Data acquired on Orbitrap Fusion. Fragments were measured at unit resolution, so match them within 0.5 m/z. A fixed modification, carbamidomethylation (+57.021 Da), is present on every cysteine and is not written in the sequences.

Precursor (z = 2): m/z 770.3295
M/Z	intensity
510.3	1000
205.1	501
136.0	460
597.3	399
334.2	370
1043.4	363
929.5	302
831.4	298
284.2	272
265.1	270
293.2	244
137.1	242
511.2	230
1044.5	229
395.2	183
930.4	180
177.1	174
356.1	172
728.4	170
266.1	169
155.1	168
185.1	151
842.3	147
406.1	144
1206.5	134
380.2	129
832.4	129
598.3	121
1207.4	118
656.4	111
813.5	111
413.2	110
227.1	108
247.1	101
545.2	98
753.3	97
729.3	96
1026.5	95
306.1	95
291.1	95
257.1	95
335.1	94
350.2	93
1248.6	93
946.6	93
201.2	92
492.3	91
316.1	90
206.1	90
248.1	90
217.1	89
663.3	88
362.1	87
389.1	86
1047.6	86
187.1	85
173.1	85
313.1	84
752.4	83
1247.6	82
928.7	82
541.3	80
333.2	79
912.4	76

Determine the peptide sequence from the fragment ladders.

Neutral mass 1538.644 Da (precursor m/z 770.3295, 2+).

Stepping through the y ions from the C-terminus, beginning from water plus a proton (19.018):
y 155.1: +136.1 = unidentified residues
y 284.2: +129.1 = E
y 413.2: +129.0 = E
y 510.3: +97.1 = P
y 597.3: +87.0 = S
y 728.4: +131.1 = M
y 842.3: +113.9 = N
y 929.5: +87.2 = S
y 1043.4: +113.9 = N
y 1206.5: +163.1 = Y
The last y ion falls 333.2 short of MH+, which corresponds to tentatively F + W, or M(+15.99) + W, order unknown

b series from the N-terminal end, starting value H+ (1.007):
b2 205.1: +204.1 = tentatively F + G, or G + M(+15.99), order unknown
b3 334.2: +129.1 = E

Combined: <gap 204.1>EYNSNMSPEE<gap 136.1>. These steps give only the mass of each gap.

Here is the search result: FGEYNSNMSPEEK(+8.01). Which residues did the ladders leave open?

204.1: FG, 204.090 by calculation
136.1: K(+8.01), 136.109 by calculation
The peptide's calculated mass is 1538.644 Da.

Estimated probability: 0.99
Ion assignments:
155.1 → y1
284.2 → y2
413.2 → y3
510.3 → y4
597.3 → y5
728.4 → y6
842.3 → y7
929.5 → y8
1043.4 → y9
1206.5 → y10
205.1 → b2
334.2 → b3
395.2 → y3-H2O
492.3 → y4-H2O
912.4 → y8-NH3
1026.5 → y9-NH3
187.1 → b2-H2O
316.1 → b3-H2O
177.1 → a2
306.1 → a3
136.0 → imm(Y)
511.2 → y4 M+1
598.3 → y5 M+1
729.3 → y6 M+1
930.4 → y8 M+1
1044.5 → y9 M+1
1207.4 → y10 M+1